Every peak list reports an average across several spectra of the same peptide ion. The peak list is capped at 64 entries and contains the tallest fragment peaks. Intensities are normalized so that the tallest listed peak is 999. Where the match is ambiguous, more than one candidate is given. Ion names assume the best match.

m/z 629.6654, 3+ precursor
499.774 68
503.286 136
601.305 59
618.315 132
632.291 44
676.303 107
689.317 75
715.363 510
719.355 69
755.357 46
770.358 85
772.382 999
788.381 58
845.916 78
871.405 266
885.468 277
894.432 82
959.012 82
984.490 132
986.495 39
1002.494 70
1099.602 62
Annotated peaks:
  503.29 y5
  618.32 y6
  715.36 y7
  772.38 y8
  885.47 y9
  499.77 y10(2+)
  1099.60 y11
  632.29 b7
  689.32 b8
  788.38 b9
  1002.49 b11
  755.36 y8-NH3
  770.36 b9-H2O
  871.41 b10-H2O
  984.49 b11-H2O
Suggested sequence: GGTDSTIGVTLLGPDGTGIR
Confidence: 0.90
Molecular formula: C79H135N23O30 | Calculated mass: 1885.9745 Da | Residues the ladder does not order: G1-I7, G16-R20

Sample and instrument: Sample from Zea mays. Fragmentation | CID.